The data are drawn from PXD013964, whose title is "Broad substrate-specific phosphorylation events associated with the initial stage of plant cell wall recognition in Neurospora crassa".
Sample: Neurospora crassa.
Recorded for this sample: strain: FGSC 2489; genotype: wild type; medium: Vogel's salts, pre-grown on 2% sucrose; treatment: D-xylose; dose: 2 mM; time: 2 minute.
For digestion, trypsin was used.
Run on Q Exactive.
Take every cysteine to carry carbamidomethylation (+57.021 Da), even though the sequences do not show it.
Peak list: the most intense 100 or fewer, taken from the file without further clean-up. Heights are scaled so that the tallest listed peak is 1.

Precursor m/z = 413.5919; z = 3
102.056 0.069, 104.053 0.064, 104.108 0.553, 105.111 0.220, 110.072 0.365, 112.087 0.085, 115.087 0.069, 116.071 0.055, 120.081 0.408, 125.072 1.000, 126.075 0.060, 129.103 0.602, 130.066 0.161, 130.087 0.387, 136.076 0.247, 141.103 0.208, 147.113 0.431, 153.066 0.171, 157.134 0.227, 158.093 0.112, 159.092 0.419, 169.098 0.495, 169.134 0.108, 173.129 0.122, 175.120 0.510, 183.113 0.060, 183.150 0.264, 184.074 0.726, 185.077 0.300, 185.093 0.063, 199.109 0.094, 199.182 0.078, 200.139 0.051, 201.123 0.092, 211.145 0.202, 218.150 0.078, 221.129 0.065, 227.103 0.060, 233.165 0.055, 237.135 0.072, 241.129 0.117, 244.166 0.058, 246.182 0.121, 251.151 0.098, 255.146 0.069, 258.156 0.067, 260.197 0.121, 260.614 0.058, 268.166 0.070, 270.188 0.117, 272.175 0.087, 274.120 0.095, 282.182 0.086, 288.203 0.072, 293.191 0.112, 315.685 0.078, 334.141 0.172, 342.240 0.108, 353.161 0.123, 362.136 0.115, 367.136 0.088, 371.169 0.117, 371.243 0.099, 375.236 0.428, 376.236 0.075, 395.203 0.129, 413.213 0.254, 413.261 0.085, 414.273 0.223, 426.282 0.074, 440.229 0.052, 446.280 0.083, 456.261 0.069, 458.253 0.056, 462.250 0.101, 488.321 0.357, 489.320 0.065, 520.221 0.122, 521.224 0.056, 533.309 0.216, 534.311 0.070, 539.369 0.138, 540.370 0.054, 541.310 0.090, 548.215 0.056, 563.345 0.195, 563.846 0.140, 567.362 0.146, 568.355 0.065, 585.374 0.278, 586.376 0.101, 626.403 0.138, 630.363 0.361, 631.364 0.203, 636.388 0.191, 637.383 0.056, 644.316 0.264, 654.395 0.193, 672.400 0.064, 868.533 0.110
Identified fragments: 175.12 -> y1 +R; 288.20 -> y2 +L; 375.24 -> y3 +S; 488.32 -> y4 +L; 585.37 -> y5 +P; 293.19 -> y5²⁺; 672.40 -> y6 +S; 868.53 -> y8 +PV; 563.35 -> y10²⁺ +TR; 371.24 -> b3 +ITR; 567.36 -> b5 +PV; 654.40 -> b6 +S; 158.09 -> y1-NH3; 568.36 -> y5-NH3; 636.39 -> b6-H2O; 539.37 -> a5; 626.40 -> a6; 112.09 -> imm. R-NH3; 376.24 -> y3 M+1; 489.32 -> y4 M+1; 540.37 -> a5 M+1; 563.85 -> y10²⁺ M+1; 586.38 -> y5 M+1
Possible peptides:
1. ITRPVSPLSLR (prob. 99%)
Error: +2.6 ppm
Backbone bonds with an ion: 8 of 10
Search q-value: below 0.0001
Protein match: Uncharacterized protein (NCU04750, Q7S6A3)
Location: 819-829
Organism: Neurospora crassa
Measured neutral mass: 1237.754 Da
Residues the ladder does not order: T2-R3, P4-V5